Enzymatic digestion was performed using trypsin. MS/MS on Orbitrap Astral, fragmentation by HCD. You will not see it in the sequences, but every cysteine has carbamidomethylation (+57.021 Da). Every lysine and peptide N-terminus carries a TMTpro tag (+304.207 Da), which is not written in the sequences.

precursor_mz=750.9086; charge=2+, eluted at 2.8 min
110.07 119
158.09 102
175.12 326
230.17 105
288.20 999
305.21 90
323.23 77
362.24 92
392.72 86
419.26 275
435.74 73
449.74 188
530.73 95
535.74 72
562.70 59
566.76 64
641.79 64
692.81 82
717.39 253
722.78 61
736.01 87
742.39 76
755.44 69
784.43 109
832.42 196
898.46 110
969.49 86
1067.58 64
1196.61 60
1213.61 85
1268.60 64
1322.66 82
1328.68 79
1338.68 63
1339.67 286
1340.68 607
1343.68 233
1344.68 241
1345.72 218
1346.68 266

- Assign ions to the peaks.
  m/z 288.20: y2
m/z 175.12: y1
m/z 419.26: b1
m/z 717.39: y6
m/z 832.42: y7
m/z 449.74: b5++
m/z 110.07: immonium H
m/z 898.46: b5
m/z 784.43: b4
m/z 158.09: y1-NH3
m/z 305.21: cleaved tag
m/z 969.49: y8
m/z 1213.61: b8
m/z 742.39: prec-NH3++
m/z 1196.61: b8-NH3

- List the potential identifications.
  1. NLHDNLSDLR | 99%

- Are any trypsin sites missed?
  The peptide contains none.